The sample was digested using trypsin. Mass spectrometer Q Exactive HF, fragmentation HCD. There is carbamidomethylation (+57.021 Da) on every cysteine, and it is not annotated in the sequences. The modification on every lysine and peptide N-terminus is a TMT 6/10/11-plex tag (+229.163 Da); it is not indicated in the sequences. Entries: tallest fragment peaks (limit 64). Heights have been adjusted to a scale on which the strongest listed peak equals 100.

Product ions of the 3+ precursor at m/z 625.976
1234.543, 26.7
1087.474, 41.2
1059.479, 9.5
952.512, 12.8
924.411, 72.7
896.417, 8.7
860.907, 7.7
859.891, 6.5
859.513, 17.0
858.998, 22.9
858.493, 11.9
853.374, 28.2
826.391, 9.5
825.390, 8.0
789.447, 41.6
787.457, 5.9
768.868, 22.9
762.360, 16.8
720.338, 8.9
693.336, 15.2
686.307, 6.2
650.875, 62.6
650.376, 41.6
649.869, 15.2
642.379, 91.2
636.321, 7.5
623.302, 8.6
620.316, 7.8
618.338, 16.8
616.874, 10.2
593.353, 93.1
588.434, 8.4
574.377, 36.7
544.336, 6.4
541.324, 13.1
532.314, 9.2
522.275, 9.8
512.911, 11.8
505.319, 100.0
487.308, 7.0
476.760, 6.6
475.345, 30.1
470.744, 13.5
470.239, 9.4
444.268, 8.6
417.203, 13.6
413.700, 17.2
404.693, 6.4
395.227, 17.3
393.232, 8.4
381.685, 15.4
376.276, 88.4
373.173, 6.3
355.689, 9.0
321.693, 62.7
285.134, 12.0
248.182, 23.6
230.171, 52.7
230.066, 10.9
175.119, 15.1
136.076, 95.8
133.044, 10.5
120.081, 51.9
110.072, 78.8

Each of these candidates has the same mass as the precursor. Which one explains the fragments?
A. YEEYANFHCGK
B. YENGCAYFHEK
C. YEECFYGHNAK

B

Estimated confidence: 99%
Assigned peaks: 110.072 = immonium H; 120.081 = immonium F; 133.044 = immonium C(cam); 136.076 = immonium Y; 230.171 = whole tag; 285.134 = internal FH; 321.693 = y3²⁺; 376.276 = y1; 393.232 = b1; 395.227 = y4²⁺; 476.760 = y5²⁺; 487.308 = y2-H2O; 505.319 = y2; 522.275 = b2; 636.321 = b3; 642.379 = y3; 686.307 = b9²⁺; 693.336 = b4; 789.447 = y4; 853.374 = b5; 896.417 = a6; 924.411 = b6; 952.512 = y5; 1059.479 = a7; 1087.474 = b7; 1234.543 = b8